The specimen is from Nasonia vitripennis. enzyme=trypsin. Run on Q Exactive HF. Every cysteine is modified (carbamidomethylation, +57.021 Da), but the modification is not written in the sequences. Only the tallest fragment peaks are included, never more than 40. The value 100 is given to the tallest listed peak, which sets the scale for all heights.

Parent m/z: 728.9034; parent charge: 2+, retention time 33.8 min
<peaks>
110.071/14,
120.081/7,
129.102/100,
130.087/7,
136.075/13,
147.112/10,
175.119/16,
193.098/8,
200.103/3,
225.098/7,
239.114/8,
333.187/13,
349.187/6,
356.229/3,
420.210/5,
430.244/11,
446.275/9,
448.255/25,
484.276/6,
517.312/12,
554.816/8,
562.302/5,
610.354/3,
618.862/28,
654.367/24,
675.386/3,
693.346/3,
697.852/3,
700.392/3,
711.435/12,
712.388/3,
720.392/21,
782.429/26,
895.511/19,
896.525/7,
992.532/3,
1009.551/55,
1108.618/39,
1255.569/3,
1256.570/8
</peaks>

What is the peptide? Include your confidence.
GYKVNLQHALGTR [0.99]

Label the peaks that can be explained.
175.12 -> y1, 333.19 -> y3, 446.28 -> y4, 517.31 -> y5, 654.37 -> y6, 782.43 -> y7, 895.51 -> y8, 1009.55 -> y9, 1108.62 -> y10, 554.82 -> y10++, 618.86 -> y11++, 700.39 -> y12++, 349.19 -> b3, 448.26 -> b4, 562.30 -> b5, 675.39 -> b6, 992.53 -> y9-NH3, 610.35 -> y11-NH3++, 430.24 -> b4-H2O, 193.10 -> a2, 720.39 -> prec-NH3++, 110.07 -> imm(H), 136.08 -> imm(Y)

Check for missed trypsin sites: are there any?
Total missed: 1 (after K3).

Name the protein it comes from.
Failed axon connections (A0A7M7HDJ2), residues 227 to 239 (not unique: other genes encoding it, 1).

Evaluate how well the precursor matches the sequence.
Calculated m/z: 728.9046; error: -1.6 ppm.